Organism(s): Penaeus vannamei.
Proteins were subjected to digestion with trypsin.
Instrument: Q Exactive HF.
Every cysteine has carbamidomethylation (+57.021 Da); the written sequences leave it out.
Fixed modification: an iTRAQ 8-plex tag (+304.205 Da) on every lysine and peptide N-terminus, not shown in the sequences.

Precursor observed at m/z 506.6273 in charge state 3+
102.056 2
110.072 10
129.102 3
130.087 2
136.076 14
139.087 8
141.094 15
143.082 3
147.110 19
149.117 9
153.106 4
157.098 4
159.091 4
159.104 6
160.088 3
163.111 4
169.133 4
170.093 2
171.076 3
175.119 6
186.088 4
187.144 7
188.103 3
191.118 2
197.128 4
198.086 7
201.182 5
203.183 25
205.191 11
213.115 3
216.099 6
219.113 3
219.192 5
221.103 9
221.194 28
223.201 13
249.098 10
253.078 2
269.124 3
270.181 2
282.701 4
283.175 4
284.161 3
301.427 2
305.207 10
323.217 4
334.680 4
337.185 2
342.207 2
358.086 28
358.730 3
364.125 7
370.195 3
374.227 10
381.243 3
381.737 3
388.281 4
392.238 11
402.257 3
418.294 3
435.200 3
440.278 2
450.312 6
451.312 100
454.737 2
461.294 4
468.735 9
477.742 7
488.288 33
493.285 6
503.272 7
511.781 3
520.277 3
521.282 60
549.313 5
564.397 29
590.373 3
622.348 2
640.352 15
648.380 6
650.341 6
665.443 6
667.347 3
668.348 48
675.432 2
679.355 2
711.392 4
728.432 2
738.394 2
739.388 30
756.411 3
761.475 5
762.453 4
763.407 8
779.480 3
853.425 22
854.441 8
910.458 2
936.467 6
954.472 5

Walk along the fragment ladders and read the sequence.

Precursor record: m/z 506.6273 | charge 3+ | neutral mass 1516.860 Da.

y ladder from the C-terminus, baseline water + proton = 19.018:
y1 451.312: +432.294 = K(+304.21)
y2 564.397: +113.085 = L/I
y3 665.443: +101.046 = T
y4 779.480: +114.037 = N
Step from the final y ion to the whole peptide (MH+): 738.39 = an unresolved gap

With a proton (1.007) as the starting point, the b ladder from the N-terminus reads:
b1 392.238: +391.231 = S with the terminal +304.21
b2 521.282: +129.044 = E
b3 668.348: +147.066 = F
b4 739.388: +71.040 = A
b5 853.425: +114.037 = N
b6 954.472: +101.047 = T
From: last b ion; to: whole peptide (MH+ - H2O); difference: 545.38 = a gap consistent with K(+304.21) + L/I

Result: SEFANTLK, 1516.871 Da (calculated). These steps cannot tell L from I.

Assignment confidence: high
Peak identities:
451.312: y1
521.282: b2
668.348: b3
739.388: b4
564.397: y2
853.425: b5
640.352: a3
392.238: b1
305.207: intact tag
503.272: b2-H2O
936.467: b6-H2O
665.443: y3
493.285: a2
650.341: b3-H2O
954.472: b6
761.475: y4-H2O
711.392: a4
762.453: y4-NH3
282.701: y2^2+
779.480: y4
381.737: y4-NH3^2+
381.243: y4-H2O^2+